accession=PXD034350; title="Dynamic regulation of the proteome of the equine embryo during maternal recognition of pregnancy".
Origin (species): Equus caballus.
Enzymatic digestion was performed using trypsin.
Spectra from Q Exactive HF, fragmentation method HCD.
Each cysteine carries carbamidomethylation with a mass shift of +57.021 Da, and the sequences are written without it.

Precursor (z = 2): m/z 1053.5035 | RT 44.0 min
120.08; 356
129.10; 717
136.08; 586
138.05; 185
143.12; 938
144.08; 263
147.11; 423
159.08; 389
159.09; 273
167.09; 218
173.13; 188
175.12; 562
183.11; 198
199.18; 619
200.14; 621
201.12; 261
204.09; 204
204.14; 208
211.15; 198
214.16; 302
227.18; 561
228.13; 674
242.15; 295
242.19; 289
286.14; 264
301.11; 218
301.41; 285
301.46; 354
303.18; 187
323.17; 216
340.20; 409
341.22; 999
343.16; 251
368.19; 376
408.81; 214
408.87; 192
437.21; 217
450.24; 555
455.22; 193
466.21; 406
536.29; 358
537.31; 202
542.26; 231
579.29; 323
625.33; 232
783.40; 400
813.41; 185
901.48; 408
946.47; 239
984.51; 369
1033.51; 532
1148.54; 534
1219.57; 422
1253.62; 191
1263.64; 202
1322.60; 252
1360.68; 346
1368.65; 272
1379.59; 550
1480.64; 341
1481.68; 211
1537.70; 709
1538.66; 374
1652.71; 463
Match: no confident match
Observed mass: 2104.992 Da